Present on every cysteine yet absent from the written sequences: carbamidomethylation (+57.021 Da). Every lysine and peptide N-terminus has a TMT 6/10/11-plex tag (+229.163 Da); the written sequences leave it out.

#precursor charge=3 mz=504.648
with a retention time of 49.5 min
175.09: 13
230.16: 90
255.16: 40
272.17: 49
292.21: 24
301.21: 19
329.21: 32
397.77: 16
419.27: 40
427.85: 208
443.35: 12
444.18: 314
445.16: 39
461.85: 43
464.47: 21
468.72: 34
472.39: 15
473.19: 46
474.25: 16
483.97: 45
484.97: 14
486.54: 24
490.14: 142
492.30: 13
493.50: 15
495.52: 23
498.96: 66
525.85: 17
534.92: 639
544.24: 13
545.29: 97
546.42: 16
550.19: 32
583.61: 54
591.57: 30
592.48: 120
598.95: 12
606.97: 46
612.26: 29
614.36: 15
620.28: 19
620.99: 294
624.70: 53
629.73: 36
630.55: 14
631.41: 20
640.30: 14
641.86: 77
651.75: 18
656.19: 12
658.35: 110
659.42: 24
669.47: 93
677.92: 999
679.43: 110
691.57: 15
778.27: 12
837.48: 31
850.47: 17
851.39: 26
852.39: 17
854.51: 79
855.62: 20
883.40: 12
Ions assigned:
272.17: y2+
854.51: y5+
427.85: y5++
534.92: y7++
592.48: y8++
329.21: b1+
444.18: b2+
545.29: b3+
658.35: b4+
620.99: b7++
669.47: b8++
255.16: y2-NH3+
837.48: y5-NH3+
445.16: b2+ isotope
546.42: b3+ isotope
659.42: b4+ isotope
855.62: y5+ isotope
Call: VDTLPQKPR
Reliability: 99%
Modifications: only the fixed ones | Backbone bonds with an ion: 6 of 8 | From protein: Uteroglobin (SCGB1A1, P11684) | Protein positions: 66-74 | Taxon: Homo sapiens | Precursor neutral mass: 1510.922 Da | Cleavage: one end was not made by the enzyme | Residues the ladder does not order: P5-K7

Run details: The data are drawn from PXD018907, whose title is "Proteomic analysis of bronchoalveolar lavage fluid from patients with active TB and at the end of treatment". Sample origin: Homo sapiens. Conditions of this sample: material: bronchoalveolar lavage fluid supernatant; mixed groups: active TB pretreatment and end of treatment in one TMT set; extract: albumin and IgG depleted, C18 StageTip fractionated peptides; fraction: fraction 6. Protease for the digest: trypsin. Run on Orbitrap Fusion Lumos, fragmented with CID. MS2 resolution: low (0.5 m/z tolerance).